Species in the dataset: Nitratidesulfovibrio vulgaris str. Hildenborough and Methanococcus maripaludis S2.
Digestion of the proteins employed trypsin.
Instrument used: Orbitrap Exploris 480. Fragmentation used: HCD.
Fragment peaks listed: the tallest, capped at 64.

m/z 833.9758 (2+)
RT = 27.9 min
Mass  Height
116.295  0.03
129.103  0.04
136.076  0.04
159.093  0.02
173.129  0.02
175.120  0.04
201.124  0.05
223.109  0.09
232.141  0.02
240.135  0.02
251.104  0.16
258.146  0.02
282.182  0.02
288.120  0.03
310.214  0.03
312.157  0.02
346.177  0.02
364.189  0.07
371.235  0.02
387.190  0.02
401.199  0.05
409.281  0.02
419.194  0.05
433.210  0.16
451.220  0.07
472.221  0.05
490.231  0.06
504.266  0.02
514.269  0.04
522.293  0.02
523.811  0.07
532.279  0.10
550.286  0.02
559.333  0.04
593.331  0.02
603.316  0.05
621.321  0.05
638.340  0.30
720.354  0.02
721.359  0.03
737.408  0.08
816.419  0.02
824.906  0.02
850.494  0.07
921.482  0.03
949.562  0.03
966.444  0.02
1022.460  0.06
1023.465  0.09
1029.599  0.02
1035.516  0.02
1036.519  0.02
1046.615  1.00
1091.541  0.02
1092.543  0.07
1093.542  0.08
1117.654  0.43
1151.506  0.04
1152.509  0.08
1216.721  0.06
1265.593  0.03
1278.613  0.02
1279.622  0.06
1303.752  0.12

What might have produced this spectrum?
#1 SYISVAPVLVPHTAGR (0.99)

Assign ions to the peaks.
immonium Y at 136.076 | y1 at 175.120 | a2 at 223.109 | y2 at 232.141 | b2 at 251.104 | internal PVL at 310.214 | b3-18 at 346.177 | b3 at 364.189 | internal PVLV at 409.281 | b4-18 at 433.210 | b4 at 451.220 | a5 at 522.293 | y10(2+) at 523.811 | b5-18 at 532.279 | b5 at 550.286 | y11(2+) at 559.333 | a6 at 593.331 | b6-18 at 603.316 | b6 at 621.321 | y6 at 638.340 | y7 at 737.408 | y8 at 850.494 | y9 at 949.562 | b10 at 1029.599 | y10 at 1046.615 | y11 at 1117.654 | y12 at 1216.721 | y13 at 1303.752
Likely interfering peptide: LSGEWGNSIEESSLR/2 at m/z 832.41, with b2 at 201.124 | b3 at 258.146 | b4 at 387.190 | y6 at 720.354 | y10 at 1091.541